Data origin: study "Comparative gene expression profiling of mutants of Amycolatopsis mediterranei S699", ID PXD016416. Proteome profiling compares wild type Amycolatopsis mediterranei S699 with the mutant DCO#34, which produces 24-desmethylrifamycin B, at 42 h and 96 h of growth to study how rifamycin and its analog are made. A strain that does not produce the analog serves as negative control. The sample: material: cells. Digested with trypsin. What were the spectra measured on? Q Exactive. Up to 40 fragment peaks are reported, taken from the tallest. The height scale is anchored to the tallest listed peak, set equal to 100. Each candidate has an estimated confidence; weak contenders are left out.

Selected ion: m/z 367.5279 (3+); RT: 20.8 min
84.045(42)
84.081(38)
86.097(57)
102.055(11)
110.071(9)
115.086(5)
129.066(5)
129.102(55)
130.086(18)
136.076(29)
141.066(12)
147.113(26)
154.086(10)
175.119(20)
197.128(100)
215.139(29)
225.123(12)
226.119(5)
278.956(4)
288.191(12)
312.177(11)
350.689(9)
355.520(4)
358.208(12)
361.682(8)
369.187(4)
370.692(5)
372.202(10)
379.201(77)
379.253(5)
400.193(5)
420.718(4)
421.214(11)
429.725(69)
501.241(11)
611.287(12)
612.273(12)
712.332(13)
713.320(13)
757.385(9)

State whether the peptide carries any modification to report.
Negative.

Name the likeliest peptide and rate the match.
ELTGGREPNK, 99%

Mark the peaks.
84.05 E-H2O immonium
84.08 K-NH3 immonium
86.10 L/I immonium
102.06 a1
129.10 y1-H2O
130.09 y1-NH3
147.11 y1
215.14 a2
225.12 b2-H2O
350.69 y6^2
358.21 y3
370.69 y7-NH3^2
379.20 y7^2
400.19 GGRE internal
420.72 b8^2
421.21 y8-NH3^2
429.73 y8^2

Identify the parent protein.
Chaperone protein DnaK (dnaK, A0A9R0P7W7), residues 328 to 337.

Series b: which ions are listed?
b8.